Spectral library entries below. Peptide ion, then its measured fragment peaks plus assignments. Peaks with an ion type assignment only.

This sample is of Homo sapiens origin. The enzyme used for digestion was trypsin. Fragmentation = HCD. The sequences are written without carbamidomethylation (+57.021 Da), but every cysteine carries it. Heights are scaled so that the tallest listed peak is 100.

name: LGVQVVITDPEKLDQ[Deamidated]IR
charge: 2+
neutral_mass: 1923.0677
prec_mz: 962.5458
peak_list:
- {mass_to_charge: 171.114, I: 6, ann: "b2"}
- {mass_to_charge: 175.119, I: 12, ann: "y1"}
- {mass_to_charge: 270.182, I: 12, ann: "b3"}
- {mass_to_charge: 285.157, I: 20, ann: "GVQ internal"}
- {mass_to_charge: 288.203, I: 26, ann: "y2"}
- {mass_to_charge: 327.203, I: 12, ann: "VQV internal"}
- {mass_to_charge: 381.214, I: 7, ann: "b4-NH3"}
- {mass_to_charge: 384.226, I: 9, ann: "GVQV internal"}
- {mass_to_charge: 398.241, I: 33, ann: "b4"}
- {mass_to_charge: 417.247, I: 21, ann: "y3"}
- {mass_to_charge: 469.314, I: 12, ann: "a5"}
- {mass_to_charge: 480.284, I: 12, ann: "b5-NH3"}
- {mass_to_charge: 497.311, I: 31, ann: "b5"}
- {mass_to_charge: 532.274, I: 7, ann: "y4"}
- {mass_to_charge: 596.379, I: 29, ann: "b6"}
- {mass_to_charge: 714.389, I: 9, ann: "y12^2+"}
- {mass_to_charge: 827.960, I: 10, ann: "y14^2+"}
- {mass_to_charge: 954.017, I: 12, ann: "p-NH3^2+"}
- {mass_to_charge: 999.555, I: 100, ann: "y8"}
- {mass_to_charge: 1114.593, I: 24, ann: "y9"}
- {mass_to_charge: 1215.634, I: 61, ann: "y10"}
- {mass_to_charge: 1328.711, I: 60, ann: "y11"}
- {mass_to_charge: 1427.780, I: 39, ann: "y12"}
Confidence in the match: 99%

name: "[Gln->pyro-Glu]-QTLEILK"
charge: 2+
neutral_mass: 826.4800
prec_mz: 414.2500
peak_list:
- {mass_to_charge: 129.102, I: 43, ann: "y1-H2O"}
- {mass_to_charge: 130.086, I: 49, ann: "y1-NH3"}
- {mass_to_charge: 147.113, I: 91, ann: "y1"}
- {mass_to_charge: 185.092, I: 12, ann: "a2"}
- {mass_to_charge: 187.144, I: 2, ann: "TL-CO internal"}
- {mass_to_charge: 197.128, I: 2, ann: "TL-H2O internal"}
- {mass_to_charge: 199.181, I: 3, ann: "IL-CO internal"}
- {mass_to_charge: 213.086, I: 7, ann: "b2"}
- {mass_to_charge: 215.139, I: 11, ann: "TL internal"}
- {mass_to_charge: 227.176, I: 3, ann: "IL internal"}
- {mass_to_charge: 242.186, I: 15, ann: "y2-H2O"}
- {mass_to_charge: 243.134, I: 69, ann: "LE internal"}
- {mass_to_charge: 243.170, I: 3, ann: "y2-NH3"}
- {mass_to_charge: 260.197, I: 93, ann: "y2"}
- {mass_to_charge: 298.177, I: 6, ann: "a3"}
- {mass_to_charge: 308.161, I: 44, ann: "b3-H2O"}
- {mass_to_charge: 326.172, I: 22, ann: "b3"}
- {mass_to_charge: 356.219, I: 11, ann: "LEI internal"}
- {mass_to_charge: 373.281, I: 100, ann: "y3"}
- {mass_to_charge: 427.220, I: 7, ann: "a4"}
- {mass_to_charge: 437.202, I: 3, ann: "b4-H2O"}
- {mass_to_charge: 455.215, I: 59, ann: "b4"}
- {mass_to_charge: 484.314, I: 30, ann: "y4-H2O"}
- {mass_to_charge: 502.323, I: 71, ann: "y4"}
- {mass_to_charge: 540.302, I: 3, ann: "a5"}
- {mass_to_charge: 568.299, I: 9, ann: "b5"}
- {mass_to_charge: 597.398, I: 2, ann: "y5-H2O"}
- {mass_to_charge: 615.408, I: 31, ann: "y5"}
Confidence in the match: 90%

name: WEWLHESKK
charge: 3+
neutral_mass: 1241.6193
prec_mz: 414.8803
peak_list:
- {mass_to_charge: 110.072, I: 39, ann: "imm. H"}
- {mass_to_charge: 129.102, I: 100, ann: "y1-H2O"}
- {mass_to_charge: 130.086, I: 30, ann: "y1-NH3"}
- {mass_to_charge: 147.113, I: 27, ann: "y1"}
- {mass_to_charge: 159.091, I: 72, ann: "imm. W"}
- {mass_to_charge: 288.133, I: 10, ann: "a2"}
- {mass_to_charge: 298.119, I: 4, ann: "b2-H2O"}
- {mass_to_charge: 305.668, I: 7, ann: "y5-H2O^2+"}
- {mass_to_charge: 314.674, I: 8, ann: "y5^2+"}
- {mass_to_charge: 316.129, I: 7, ann: "b2"}
- {mass_to_charge: 344.229, I: 6, ann: "y3-H2O"}
- {mass_to_charge: 362.240, I: 14, ann: "y3"}
- {mass_to_charge: 371.215, I: 6, ann: "y6^2+"}
- {mass_to_charge: 380.191, I: 8, ann: "LHE internal"}
- {mass_to_charge: 473.270, I: 17, ann: "y4-H2O"}
- {mass_to_charge: 482.238, I: 8, ann: "HESK internal"}
- {mass_to_charge: 491.284, I: 22, ann: "y4"}
- {mass_to_charge: 519.770, I: 13, ann: "y8-H2O^2+"}
- {mass_to_charge: 610.328, I: 7, ann: "y5-H2O"}
- {mass_to_charge: 628.339, I: 27, ann: "y5"}
- {mass_to_charge: 741.423, I: 14, ann: "y6"}
Confidence in the match: 98%

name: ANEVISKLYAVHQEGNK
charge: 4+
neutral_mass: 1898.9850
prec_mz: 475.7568
peak_list:
- {mass_to_charge: 110.072, I: 45, ann: "imm. H"}
- {mass_to_charge: 129.103, I: 100, ann: "y1-H2O"}
- {mass_to_charge: 130.087, I: 19, ann: "y1-NH3"}
- {mass_to_charge: 136.076, I: 43, ann: "imm. Y"}
- {mass_to_charge: 147.113, I: 28, ann: "y1"}
- {mass_to_charge: 169.062, I: 26, ann: "b2-NH3"}
- {mass_to_charge: 186.088, I: 27, ann: "b2"}
- {mass_to_charge: 244.130, I: 31, ann: "y2-NH3"}
- {mass_to_charge: 298.105, I: 13, ann: "b3-NH3"}
- {mass_to_charge: 356.674, I: 17, ann: "y6^2+"}
- {mass_to_charge: 441.726, I: 17, ann: "y8^2+"}
- {mass_to_charge: 458.581, I: 12, ann: "y12^3+"}
- {mass_to_charge: 458.914, I: 16, ann: "y12^3+ isotope"}
- {mass_to_charge: 496.275, I: 16, ann: "y13^3+"}
- {mass_to_charge: 496.607, I: 19, ann: "y13^3+ isotope"}
- {mass_to_charge: 523.254, I: 25, ann: "y9^2+"}
- {mass_to_charge: 558.251, I: 14, ann: "y5-NH3"}
- {mass_to_charge: 575.278, I: 17, ann: "y5"}
- {mass_to_charge: 579.800, I: 24, ann: "y10^2+"}
- {mass_to_charge: 643.845, I: 16, ann: "y11^2+"}
- {mass_to_charge: 644.352, I: 18, ann: "y11^2+ isotope"}
- {mass_to_charge: 687.366, I: 37, ann: "y12^2+"}
- {mass_to_charge: 712.338, I: 33, ann: "y6"}
- {mass_to_charge: 743.904, I: 16, ann: "y13^2+"}
- {mass_to_charge: 811.404, I: 15, ann: "y7"}
- {mass_to_charge: 882.448, I: 16, ann: "y8"}
- {mass_to_charge: 1045.512, I: 20, ann: "y9"}
Confidence in the match: 99%

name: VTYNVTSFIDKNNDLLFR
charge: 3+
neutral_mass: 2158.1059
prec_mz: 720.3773
peak_list:
- {mass_to_charge: 136.076, I: 100, ann: "imm. Y"}
- {mass_to_charge: 171.077, I: 3, ann: "TS-H2O internal"}
- {mass_to_charge: 173.128, I: 49, ann: "a2"}
- {mass_to_charge: 175.119, I: 18, ann: "y1"}
- {mass_to_charge: 183.113, I: 12, ann: "b2-H2O"}
- {mass_to_charge: 186.124, I: 23, ann: "NV-CO internal"}
- {mass_to_charge: 189.087, I: 7, ann: "TS internal"}
- {mass_to_charge: 201.124, I: 30, ann: "b2"}
- {mass_to_charge: 207.113, I: 9, ann: "SF-CO internal"}
- {mass_to_charge: 214.119, I: 16, ann: "NV internal"}
- {mass_to_charge: 235.108, I: 7, ann: "SF internal"}
- {mass_to_charge: 237.124, I: 32, ann: "TY-CO internal"}
- {mass_to_charge: 244.129, I: 6, ann: "DK internal"}
- {mass_to_charge: 250.119, I: 8, ann: "YN-CO internal"}
- {mass_to_charge: 265.118, I: 13, ann: "TY internal"}
- {mass_to_charge: 278.114, I: 45, ann: "YN internal"}
- {mass_to_charge: 297.156, I: 4, ann: "NVT-H2O internal"}
- {mass_to_charge: 305.161, I: 3, ann: "y2-NH3"}
- {mass_to_charge: 315.166, I: 4, ann: "NVT internal"}
- {mass_to_charge: 318.145, I: 14, ann: "TSF-H2O internal"}
- {mass_to_charge: 322.188, I: 8, ann: "y2"}
- {mass_to_charge: 336.156, I: 8, ann: "TSF internal"}
- {mass_to_charge: 346.176, I: 7, ann: "b3-H2O"}
- {mass_to_charge: 377.181, I: 5, ann: "YNV internal"}
- {mass_to_charge: 379.162, I: 14, ann: "TYN internal"}
- {mass_to_charge: 435.272, I: 9, ann: "y3"}
- {mass_to_charge: 450.235, I: 3, ann: "a4"}
- {mass_to_charge: 461.204, I: 4, ann: "b4-NH3"}
- {mass_to_charge: 478.230, I: 8, ann: "b4"}
- {mass_to_charge: 510.284, I: 6, ann: "y8^2+"}
- {mass_to_charge: 548.356, I: 24, ann: "y4"}
- {mass_to_charge: 567.799, I: 6, ann: "y9^2+"}
- {mass_to_charge: 624.341, I: 4, ann: "y10^2+"}
- {mass_to_charge: 663.383, I: 7, ann: "y5"}
- {mass_to_charge: 697.875, I: 10, ann: "y11^2+"}
- {mass_to_charge: 741.392, I: 10, ann: "y12^2+"}
- {mass_to_charge: 777.427, I: 14, ann: "y6"}
- {mass_to_charge: 791.916, I: 10, ann: "y13^2+"}
- {mass_to_charge: 891.469, I: 33, ann: "y7"}
- {mass_to_charge: 898.472, I: 6, ann: "y15^2+"}
- {mass_to_charge: 1019.564, I: 35, ann: "y8"}
- {mass_to_charge: 1117.565, I: 6, ann: "y9-NH3"}
- {mass_to_charge: 1134.591, I: 58, ann: "y9"}
- {mass_to_charge: 1247.676, I: 30, ann: "y10"}
- {mass_to_charge: 1394.744, I: 19, ann: "y11"}
- {mass_to_charge: 1481.776, I: 24, ann: "y12"}
- {mass_to_charge: 1582.824, I: 26, ann: "y13"}
Confidence in the match: 99%